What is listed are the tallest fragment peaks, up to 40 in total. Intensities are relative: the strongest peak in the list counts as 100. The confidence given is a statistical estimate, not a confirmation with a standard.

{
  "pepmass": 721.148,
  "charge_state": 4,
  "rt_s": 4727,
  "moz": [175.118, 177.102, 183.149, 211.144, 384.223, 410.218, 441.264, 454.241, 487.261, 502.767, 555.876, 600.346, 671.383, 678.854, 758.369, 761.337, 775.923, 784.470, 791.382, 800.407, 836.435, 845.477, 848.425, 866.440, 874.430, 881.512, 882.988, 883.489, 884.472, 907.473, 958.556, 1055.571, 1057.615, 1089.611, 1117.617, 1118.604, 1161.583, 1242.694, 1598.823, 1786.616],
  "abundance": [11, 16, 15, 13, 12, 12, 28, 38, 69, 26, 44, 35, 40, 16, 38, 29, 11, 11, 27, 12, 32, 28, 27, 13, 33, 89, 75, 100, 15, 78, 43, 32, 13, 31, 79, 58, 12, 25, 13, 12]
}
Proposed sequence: RHVEVSQAPLPPAPAYLSSPLALPSQR
Chance of being right: 0.90
Mods: none | Formula: C130H209N37O37 | Calculated mass: 2880.5610 Da | Matched intensity: 63% | Protein match: NF-kappa-B essential modulator (IKBKG, Q9Y6K9) | Organism: Homo sapiens | Order taken from the database: R1-Q7, P11-A15, Y16-L17, P24-Q26
Peaks accounted for:
175.12: y1
183.15: int PL-CO
211.14: int PL
384.22: y7-NH3^2
441.26: y8^2
454.24: b8^2
487.26: y4
502.77: b9^2
600.35: y5
671.38: y6
775.92: b15^2
784.47: y7
836.44: b7
881.51: y8
882.99: y17^2
883.49: y17^2+i
907.47: b8
1055.57: y10
1089.61: a10
1117.62: b10

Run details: The sample is from Homo sapiens. Conditions of this sample: strain: NB4; material: cells; medium: RPMI-1640; method: label-free nanoLC-MS/MS, Q Exactive, Top10 HCD. Cleavage enzyme: trypsin. Frag. method: HCD.